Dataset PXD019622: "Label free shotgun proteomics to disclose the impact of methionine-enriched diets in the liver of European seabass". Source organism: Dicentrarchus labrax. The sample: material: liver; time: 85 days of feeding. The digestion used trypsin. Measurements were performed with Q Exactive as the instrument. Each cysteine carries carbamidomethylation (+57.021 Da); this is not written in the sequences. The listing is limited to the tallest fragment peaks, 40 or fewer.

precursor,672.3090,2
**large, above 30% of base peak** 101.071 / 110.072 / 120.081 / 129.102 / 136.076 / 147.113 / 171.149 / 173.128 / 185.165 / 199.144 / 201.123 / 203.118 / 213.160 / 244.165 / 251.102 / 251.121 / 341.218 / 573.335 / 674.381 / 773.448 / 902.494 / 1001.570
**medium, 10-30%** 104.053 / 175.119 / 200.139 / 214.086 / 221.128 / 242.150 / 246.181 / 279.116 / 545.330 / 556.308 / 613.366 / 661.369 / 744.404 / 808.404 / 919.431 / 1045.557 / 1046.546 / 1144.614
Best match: FMEQM(ox)GINMVK, probability 98%
Calculated monoisotopic mass: 1342.6084 Da
Error: -3.6 ppm
Backbone bonds with an ion: 5 of 10
Species: Dicentrarchus labrax
Neutral mass: 1342.603 Da
Order not shown by the fragments: F1-M2, E3-Q4, G6-M9
Marked peaks:
* 251.121 = a2
* 120.081 = imm F
* 101.071 = imm Q
* 147.113 = y1
* 129.102 = y1-H2O
* 104.053 = imm M
* 279.116 = b2
* 246.181 = y2
* 919.431 = y8-NH3
* 744.404 = y7-CH4SO
* 808.404 = y7
* 661.369 = y6
Likely interfering peptide: VLQVEVTPTISR (2+), giving y1 175.119, b2 213.160, b3 341.218, y5 573.335, y6 674.381, y7 773.448, y8 902.494